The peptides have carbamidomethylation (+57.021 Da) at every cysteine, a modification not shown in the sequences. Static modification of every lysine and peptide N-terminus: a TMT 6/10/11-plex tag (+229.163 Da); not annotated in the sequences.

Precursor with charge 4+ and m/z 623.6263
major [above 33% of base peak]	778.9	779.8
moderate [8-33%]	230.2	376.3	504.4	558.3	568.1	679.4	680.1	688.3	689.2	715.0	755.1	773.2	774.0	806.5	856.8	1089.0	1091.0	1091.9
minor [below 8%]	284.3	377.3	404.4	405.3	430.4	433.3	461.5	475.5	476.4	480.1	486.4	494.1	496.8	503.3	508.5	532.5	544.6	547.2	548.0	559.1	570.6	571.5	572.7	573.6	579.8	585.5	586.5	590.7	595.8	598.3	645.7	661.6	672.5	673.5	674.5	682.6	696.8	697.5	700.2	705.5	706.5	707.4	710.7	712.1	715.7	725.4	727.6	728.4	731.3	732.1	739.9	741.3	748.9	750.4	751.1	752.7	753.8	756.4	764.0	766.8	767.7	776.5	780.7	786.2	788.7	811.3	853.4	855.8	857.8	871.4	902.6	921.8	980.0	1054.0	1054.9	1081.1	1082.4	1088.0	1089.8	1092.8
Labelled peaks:
y_1	376.3
y_7(2+)	568.1
y_13(3+)	688.3
b_2	430.4
b_3	558.3
b_8(2+)	679.4
b_9(2+)	715.0
y_1+i	377.3
b_3+i	559.1
Assignment: AEQAKEEIAAASTKK
Confidence: 99%
Elemental formula: C98[13C]16H195N23[15N]4O33; Calculated mass: 2490.4829 Da; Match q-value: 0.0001; Source protein: Triadin (Trdn, E9Q9K5); Organism: Mus musculus; Order not fixed by the main ion series: A1-E2, A4-I8, A10-K14

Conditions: The specimen is from Mus musculus. Conditions of this sample: strain: C57BL/6 background; material: tibialis anterior muscle; health: mixed: healthy and Duchenne muscular dystrophy models; time: 16 weeks of age; multiplexed genotypes: wild type, mdx, mdx52 (3 mice each). The protein sample was treated with trypsin for digestion. The mass spectrometer used was Q Exactive, with CID as the fragmentation method. Fragments were measured at unit resolution, so match them within 0.5 m/z.